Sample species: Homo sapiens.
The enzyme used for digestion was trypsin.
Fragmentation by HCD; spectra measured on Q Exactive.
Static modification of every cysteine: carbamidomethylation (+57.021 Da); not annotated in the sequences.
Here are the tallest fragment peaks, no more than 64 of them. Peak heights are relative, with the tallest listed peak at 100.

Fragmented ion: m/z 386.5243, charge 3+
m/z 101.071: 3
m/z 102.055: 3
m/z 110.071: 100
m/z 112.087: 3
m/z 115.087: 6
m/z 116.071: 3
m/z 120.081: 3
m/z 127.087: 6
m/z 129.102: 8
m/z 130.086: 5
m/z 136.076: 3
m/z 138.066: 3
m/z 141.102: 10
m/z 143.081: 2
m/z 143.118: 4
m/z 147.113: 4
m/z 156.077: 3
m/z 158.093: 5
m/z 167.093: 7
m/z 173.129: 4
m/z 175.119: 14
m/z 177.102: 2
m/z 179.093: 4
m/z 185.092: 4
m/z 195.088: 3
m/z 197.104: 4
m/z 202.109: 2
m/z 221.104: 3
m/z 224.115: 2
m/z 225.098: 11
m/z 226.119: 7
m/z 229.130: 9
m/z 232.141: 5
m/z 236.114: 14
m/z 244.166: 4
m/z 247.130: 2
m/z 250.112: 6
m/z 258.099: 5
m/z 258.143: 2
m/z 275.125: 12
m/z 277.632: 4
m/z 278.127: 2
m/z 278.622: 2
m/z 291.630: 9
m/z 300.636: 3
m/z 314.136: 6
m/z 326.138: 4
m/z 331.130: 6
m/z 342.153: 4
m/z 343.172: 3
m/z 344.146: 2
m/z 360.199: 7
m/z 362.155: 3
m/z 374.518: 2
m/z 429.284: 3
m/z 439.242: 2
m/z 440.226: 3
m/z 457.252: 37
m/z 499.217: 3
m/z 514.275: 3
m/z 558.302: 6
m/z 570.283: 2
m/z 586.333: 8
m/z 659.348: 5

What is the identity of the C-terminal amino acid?
Arginine, i.e. R.

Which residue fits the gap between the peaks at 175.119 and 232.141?
Observed 57.022, residue mass 57.021, matched to glycine (G).

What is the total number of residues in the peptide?
Residue count: 10.

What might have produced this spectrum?
HHSHTTPQGR
Assignment confidence: 0.99
Runners-up: none

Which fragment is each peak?
| m/z | ion |
|---|---|
| 101.07 | imm(Q) |
| 110.07 | imm(H) |
| 112.09 | imm(R-NH3) |
| 138.07 | b2 2+ |
| 158.09 | y1-NH3 |
| 175.12 | y1 |
| 197.10 | int HS-CO |
| 225.10 | int HS |
| 226.12 | int PQ |
| 229.13 | y4 2+ |
| 232.14 | y2 |
| 247.13 | a2 |
| 250.11 | b4 2+ |
| 275.13 | b2 |
| 291.63 | b5-H2O 2+ |
| 300.64 | b5 2+ |
| 342.15 | b6-H2O 2+ |
| 343.17 | y3-NH3 |
| 344.15 | b3-H2O |
| 360.20 | y3 |
| 362.16 | b3 |
| 439.24 | y4-H2O |
| 440.23 | y4-NH3 |
| 457.25 | y4 |
| 499.22 | b4 |
| 558.30 | y5 |
| 659.35 | y6 |